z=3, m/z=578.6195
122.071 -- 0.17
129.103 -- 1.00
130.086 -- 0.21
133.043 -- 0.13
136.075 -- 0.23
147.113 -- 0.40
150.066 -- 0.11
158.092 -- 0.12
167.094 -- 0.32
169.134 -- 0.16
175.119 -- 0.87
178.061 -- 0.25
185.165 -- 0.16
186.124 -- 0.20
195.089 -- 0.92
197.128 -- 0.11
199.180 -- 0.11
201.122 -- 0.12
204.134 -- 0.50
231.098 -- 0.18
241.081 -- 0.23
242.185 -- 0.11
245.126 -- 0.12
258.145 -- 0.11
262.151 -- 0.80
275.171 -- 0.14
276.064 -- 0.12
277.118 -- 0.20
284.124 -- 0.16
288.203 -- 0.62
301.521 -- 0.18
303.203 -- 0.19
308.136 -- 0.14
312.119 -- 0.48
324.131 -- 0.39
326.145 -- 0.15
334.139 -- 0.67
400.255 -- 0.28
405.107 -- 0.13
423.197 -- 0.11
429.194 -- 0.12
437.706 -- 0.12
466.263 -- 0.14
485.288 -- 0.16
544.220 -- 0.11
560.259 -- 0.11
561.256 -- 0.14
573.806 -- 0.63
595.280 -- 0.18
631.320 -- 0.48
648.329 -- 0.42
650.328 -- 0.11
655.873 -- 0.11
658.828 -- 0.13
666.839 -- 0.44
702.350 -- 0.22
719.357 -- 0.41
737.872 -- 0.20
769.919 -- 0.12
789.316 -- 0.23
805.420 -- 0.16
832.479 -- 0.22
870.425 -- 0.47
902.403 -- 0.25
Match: C(cam)DEAKGQILAAGSSAQK
Estimated confidence: fairly confident
Modified residues: carbamidomethylation on C1; Formula: C70H120N22O27S; Monoisotopic mass: 1732.8414 Da; Error: -2.7 ppm; Share of listed intensity explained: 18%; Bonds covered: 7 of 16; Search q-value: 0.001; Measured neutral mass: 1732.837 Da; Residues whose order the peaks leave open: C1-D2, A4-Q7, L9-A10, A11-A15
Peak assignments:
m/z 129.103: y1-H2O
m/z 130.086: y1-NH3
m/z 133.043: a1
m/z 147.113: y1
m/z 258.145: y2-NH3
m/z 275.171: y2
m/z 276.064: b2
m/z 405.107: b3
m/z 648.329: y7
m/z 789.316: b7
m/z 902.403: b8

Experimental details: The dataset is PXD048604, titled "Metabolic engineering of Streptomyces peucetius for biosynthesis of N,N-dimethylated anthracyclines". The sample is from Streptomyces peucetius subsp. caesius. The enzyme used for digestion was trypsin. Instrument = Q Exactive HF; fragmentation = HCD.